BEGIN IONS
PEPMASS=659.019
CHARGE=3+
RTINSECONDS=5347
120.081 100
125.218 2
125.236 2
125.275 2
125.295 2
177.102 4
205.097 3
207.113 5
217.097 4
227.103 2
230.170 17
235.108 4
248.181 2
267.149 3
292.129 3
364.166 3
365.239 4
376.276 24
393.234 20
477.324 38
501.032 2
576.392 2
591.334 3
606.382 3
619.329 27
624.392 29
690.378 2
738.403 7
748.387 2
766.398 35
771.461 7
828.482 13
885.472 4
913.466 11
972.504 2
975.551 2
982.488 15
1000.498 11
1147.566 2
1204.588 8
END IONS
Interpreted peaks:
120.08  imm(F)
177.10  internal FG-28
205.10  internal FG
207.11  internal FS-28
217.10  internal FS-18
227.10  internal PE
230.17  whole tag
235.11  internal FS
292.13  internal SFG
365.24  a1
376.28  y1
393.23  b1
477.32  y2
591.33  a3
606.38  y3-18
619.33  b3
624.39  y3
738.40  a4
748.39  b4-18
766.40  b4
771.46  y4
828.48  y5
885.47  a5
913.47  b5
972.50  a6
975.55  y6
982.49  b6-18
1000.50  b6
1147.57  b7
1204.59  b8
Hits:
1) (+229.16)-YPEFFSFGFFTK(+229.16), secure, 99%
Theoretical neutral mass: 1974.0333 Da; Share of listed intensity explained: 95%; Bonds covered: 10 of 11; Protein: Saccharopine dehydrogenase-like oxidoreductase (sccpdh, A0A8C5C9L3); Location: 314-325; Taxon: Gadus morhua; Precursor neutral mass: 1974.035 Da

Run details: Source organism: Gadus morhua. Sample details: material: liver. Digestion was done with trypsin. Note that the data were acquired on Q Exactive with HCD fragmentation.